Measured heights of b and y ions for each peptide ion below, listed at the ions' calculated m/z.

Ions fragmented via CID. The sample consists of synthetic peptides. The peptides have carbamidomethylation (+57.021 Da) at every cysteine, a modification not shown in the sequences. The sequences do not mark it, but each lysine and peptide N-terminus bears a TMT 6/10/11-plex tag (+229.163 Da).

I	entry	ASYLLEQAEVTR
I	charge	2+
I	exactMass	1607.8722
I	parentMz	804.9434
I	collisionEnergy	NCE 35
# MZ	I(rel)	Annotation
276.17	4.0	y2
301.21	27.0	b1
375.24	26.0	y3
388.24	29.0	b2
473.25	1.0	y8²⁺
504.28	7.0	y4
551.30	56.0	b3
575.31	16.0	y5
664.39	100.0	b4
703.37	62.0	y6
777.47	89.0	b5
832.42	44.0	y7
906.51	81.0	b6
945.50	62.0	y8
1034.57	34.0	b7
1058.58	54.0	y9
1105.61	25.0	b8
1221.65	32.0	y10
1234.65	49.0	b9
1308.68	56.0	y11
1333.72	16.0	b10
1434.77	15.0	b11

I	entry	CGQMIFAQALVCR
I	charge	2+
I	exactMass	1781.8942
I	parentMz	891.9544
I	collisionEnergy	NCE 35
# MZ	I(rel)	Annotation
335.15	10.0	y2
390.20	25.0	b1
434.22	10.0	y3
447.22	15.0	b2
547.30	30.0	y4
575.28	55.0	b3
604.82	5.0	y10²⁺
668.85	10.0	y11²⁺
697.36	5.0	y12²⁺
706.32	95.0	b4
746.40	20.0	y6
817.43	60.0	y7
819.41	100.0	b5
964.50	85.0	y8
966.47	45.0	b6
1037.51	35.0	b7
1077.59	50.0	y9
1165.57	35.0	b8
1208.63	45.0	y10
1236.61	25.0	b9
1336.69	10.0	y11
1349.69	25.0	b10
1393.71	50.0	y12
1448.76	20.0	b11
1608.79	15.0	b12

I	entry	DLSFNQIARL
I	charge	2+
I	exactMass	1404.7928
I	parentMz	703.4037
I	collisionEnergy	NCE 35
# MZ	I(rel)	Annotation
288.20	4.0	y2
345.20	46.0	b1
359.24	3.0	y3
431.25	3.0	y7²⁺
458.28	25.0	b2
472.32	6.0	y4
531.31	1.0	y9²⁺
545.31	44.0	b3
600.38	11.0	y5
637.86	100.0	b9²⁺
692.38	14.0	b4
714.43	9.0	y6
806.42	14.0	b5
861.49	15.0	y7
934.48	46.0	b6
948.53	39.0	y8
1047.57	24.0	b7
1061.61	51.0	y9
1118.60	16.0	b8

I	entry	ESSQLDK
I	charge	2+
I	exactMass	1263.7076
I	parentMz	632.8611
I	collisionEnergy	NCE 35
# MZ	I(rel)	Annotation
359.21	25.0	b1
376.28	91.0	y1
446.24	9.0	b2
453.76	2.0	y6²⁺
491.30	13.0	y2
533.28	11.0	b3
604.39	39.0	y3
661.34	14.0	b4
732.45	6.0	y4
774.42	11.0	b5
819.48	13.0	y5
889.45	100.0	b6
906.51	27.0	y6

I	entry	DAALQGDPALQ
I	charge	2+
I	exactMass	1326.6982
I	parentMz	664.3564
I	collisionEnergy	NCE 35
# MZ	I(rel)	Annotation
260.16	12.2	y2
345.20	14.3	b1
416.23	2.0	b2
428.25	59.2	y4
487.27	9.2	b3
543.28	7.1	y5
600.30	52.0	y6
728.41	58.1	b5
785.44	7.1	b6
841.44	9.2	y8
900.46	100.0	b7
912.48	2.0	y9
983.52	5.1	y10
997.52	1.0	b8
1068.55	32.7	b9
1181.64	69.4	b10